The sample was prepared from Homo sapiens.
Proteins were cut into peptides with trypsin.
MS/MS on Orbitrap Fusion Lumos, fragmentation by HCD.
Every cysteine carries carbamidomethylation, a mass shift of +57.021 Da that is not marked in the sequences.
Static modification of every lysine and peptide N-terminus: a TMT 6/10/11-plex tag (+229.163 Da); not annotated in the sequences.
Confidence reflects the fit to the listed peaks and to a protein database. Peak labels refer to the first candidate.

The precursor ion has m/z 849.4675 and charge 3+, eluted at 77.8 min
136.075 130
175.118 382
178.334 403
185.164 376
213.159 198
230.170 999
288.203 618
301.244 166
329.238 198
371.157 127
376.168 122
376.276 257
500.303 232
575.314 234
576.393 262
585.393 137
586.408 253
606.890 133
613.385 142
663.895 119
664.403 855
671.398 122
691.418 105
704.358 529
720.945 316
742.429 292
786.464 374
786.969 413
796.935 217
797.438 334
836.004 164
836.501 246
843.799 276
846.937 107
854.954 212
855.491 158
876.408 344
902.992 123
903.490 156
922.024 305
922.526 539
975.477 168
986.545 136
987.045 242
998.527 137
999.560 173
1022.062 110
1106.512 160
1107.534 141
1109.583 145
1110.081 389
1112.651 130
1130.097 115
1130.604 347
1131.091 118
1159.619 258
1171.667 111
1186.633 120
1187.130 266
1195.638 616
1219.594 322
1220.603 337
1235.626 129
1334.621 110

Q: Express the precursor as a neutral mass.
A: The m/z less the proton mass (1.00728), all multiplied by 3, is 2545.381 Da.

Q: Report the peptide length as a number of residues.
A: Residue count: 19.

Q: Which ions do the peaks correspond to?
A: y1+ at 175.118 | tag ion at 230.170 | y2+ at 288.203 | a1+ at 301.244 | b1+ at 329.238 | b3+ at 500.303 | y5+ at 575.314 | a4+ at 585.393 | b7++ at 606.890 | b4+ at 613.385 | b8++ at 664.403 | y6+ at 704.358 | b9++ at 720.945 | b5+ at 742.429 | b10++ at 786.464 | b10++ 13C at 786.969 | b11++ at 836.004 | b11++ 13C at 836.501 | p-NH3+++ at 843.799 | y8+ at 876.408 | y14++ at 902.992 | y14++ 13C at 903.490 | b13++ at 922.024 | b13++ 13C at 922.526 | y9+ at 975.477 | b14++ at 986.545 | b14++ 13C at 987.045 | b15++ at 1022.062 | y10+ at 1106.512 | y18++ at 1109.583 | b17++ at 1130.097 | b18++ at 1186.633 | b18++ 13C at 1187.130 | y11+ at 1219.594 | y11+ 13C at 1220.603 | y12+ at 1334.621

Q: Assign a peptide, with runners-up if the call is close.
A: VGNIEIKDLMVGDEASELR - 0.99

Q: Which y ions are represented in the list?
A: y1, y2, y5, y6, y8, y9, y10, y11, y12, y14 and y18.

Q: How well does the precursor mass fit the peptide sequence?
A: Expected m/z 849.4682; deviation -0.8 ppm.

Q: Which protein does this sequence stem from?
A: Actin-related protein 2 (ACTR2, P61160), residues 47 to 65.

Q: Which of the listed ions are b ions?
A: b1, b3, b4, b5, b7, b8, b9, b10, b11, b13, b14, b15, b17 and b18.